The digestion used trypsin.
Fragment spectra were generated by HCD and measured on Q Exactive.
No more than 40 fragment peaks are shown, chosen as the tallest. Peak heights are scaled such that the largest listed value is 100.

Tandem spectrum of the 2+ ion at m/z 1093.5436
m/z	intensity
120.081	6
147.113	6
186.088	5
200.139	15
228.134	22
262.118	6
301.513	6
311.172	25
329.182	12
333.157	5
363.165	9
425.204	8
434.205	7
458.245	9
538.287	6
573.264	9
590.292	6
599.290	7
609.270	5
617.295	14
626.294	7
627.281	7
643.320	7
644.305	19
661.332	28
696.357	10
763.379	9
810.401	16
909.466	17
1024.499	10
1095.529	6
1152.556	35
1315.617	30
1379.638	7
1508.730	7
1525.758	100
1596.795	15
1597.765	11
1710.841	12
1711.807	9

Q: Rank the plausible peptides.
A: NLTFNAPIYGADVNGTLYDK (near certain)

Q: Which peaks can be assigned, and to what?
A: F immonium at 120.081; y1 at 147.113; internal-NA at 186.088; a2 at 200.139; b2 at 228.134; internal-FN at 262.118; b3-H2O at 311.172; b3 at 329.182; internal-FNA at 333.157; internal-TFN at 363.165; y3 at 425.204; internal-TFNA at 434.205; b4-H2O at 458.245; y4 at 538.287; b5-NH3 at 573.264; b5 at 590.292; internal-PIYGAD at 617.295; b6-H2O at 643.320; b6-NH3 at 644.305; b6 at 661.332; y6 at 696.357; y14++ at 763.379; y7 at 810.401; y8 at 909.466; y9 at 1024.499; y10 at 1095.529; y11 at 1152.556; y12 at 1315.617; y14-NH3 at 1508.730; y14 at 1525.758; y15 at 1596.795; y16 at 1710.841